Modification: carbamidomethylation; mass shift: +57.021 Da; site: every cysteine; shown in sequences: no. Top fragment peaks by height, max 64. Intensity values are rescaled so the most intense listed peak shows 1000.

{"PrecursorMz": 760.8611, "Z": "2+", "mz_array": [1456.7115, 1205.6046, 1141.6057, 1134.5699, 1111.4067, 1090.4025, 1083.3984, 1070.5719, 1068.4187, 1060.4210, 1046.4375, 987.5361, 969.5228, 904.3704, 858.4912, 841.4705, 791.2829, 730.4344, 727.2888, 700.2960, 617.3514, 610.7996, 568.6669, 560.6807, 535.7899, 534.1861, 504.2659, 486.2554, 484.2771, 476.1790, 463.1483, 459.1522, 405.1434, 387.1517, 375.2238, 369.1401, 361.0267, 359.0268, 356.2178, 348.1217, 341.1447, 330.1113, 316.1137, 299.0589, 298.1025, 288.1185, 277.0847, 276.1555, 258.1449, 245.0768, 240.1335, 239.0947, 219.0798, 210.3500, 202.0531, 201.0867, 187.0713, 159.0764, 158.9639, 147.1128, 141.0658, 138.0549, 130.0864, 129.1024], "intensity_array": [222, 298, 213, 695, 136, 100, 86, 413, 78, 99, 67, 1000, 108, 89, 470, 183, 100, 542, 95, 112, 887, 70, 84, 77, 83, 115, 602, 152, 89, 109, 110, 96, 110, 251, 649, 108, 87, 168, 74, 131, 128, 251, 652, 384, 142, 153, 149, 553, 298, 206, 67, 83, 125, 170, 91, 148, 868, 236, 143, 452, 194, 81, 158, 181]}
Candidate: ADEAM[+15.9949]EQILEVEK
Est. probability: 99%
Modified residues: oxidation on M5; Chemical formula: C63H105N15O26S; Theoretical neutral mass: 1519.7076 Da; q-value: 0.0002; Protein's organism: Nitrososphaera viennensis; Order not shown by the fragments: A1-D2
Identified fragments: [(129.1024, "y_1-H2O"), (130.0864, "y_1-NH3"), (147.1128, "y_1"), (159.0764, "a_2"), (187.0713, "b_2"), (201.0867, "int EA"), (219.0798, "int AM[+15.9949]"), (245.0768, "int DE"), (258.1449, "y_2-H2O"), (276.1555, "y_2"), (277.0847, "int M[+15.9949]E"), (288.1185, "a_3"), (298.1025, "b_3-H2O"), (316.1137, "b_3"), (330.1113, "int EAM[+15.9949]-H2O"), (348.1217, "int EAM[+15.9949]"), (356.2178, "int ILE"), (369.1401, "b_4-H2O"), (375.2238, "y_3"), (387.1517, "b_4"), (405.1434, "int M[+15.9949]EQ"), (463.1483, "int DEAM[+15.9949]"), (476.1790, "int AM[+15.9949]EQ"), (484.2771, "int EQIL"), (486.2554, "y_4-H2O"), (504.2659, "y_4"), (534.1861, "b_5"), (617.3514, "y_5"), (727.2888, "b_7-CH4SO"), (730.4344, "y_6"), (791.2829, "b_7"), (841.4705, "y_7-NH3"), (858.4912, "y_7"), (904.3704, "b_8"), (969.5228, "y_8-H2O"), (987.5361, "y_8"), (1070.5719, "y_9-CH4SO"), (1134.5699, "y_9"), (1141.6057, "y_10-CH4SO"), (1205.6046, "y_10")]

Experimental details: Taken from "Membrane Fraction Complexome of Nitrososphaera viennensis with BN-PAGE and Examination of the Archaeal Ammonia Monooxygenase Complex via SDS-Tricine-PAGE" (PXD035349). Sample origin: Nitrososphaera viennensis EN76. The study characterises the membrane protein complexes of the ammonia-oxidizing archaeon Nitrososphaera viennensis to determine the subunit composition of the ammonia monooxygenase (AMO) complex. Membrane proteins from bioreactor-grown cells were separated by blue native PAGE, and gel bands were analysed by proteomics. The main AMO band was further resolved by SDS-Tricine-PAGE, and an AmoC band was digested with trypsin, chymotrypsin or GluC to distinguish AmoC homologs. Experimental condition: strain: EN76; material: membrane fraction; medium: freshwater medium with ammonium chloride and pyruvate; setting: continuous bioreactor culture; extract: n-dodecyl-beta-D-maltoside solubilised membrane proteins, gel bands. The protein sample was treated with trypsin for digestion. Instrument of acquisition: Q Exactive HF. Where isotope peaks gave a fragment's charge, it was converted to its singly charged m/z.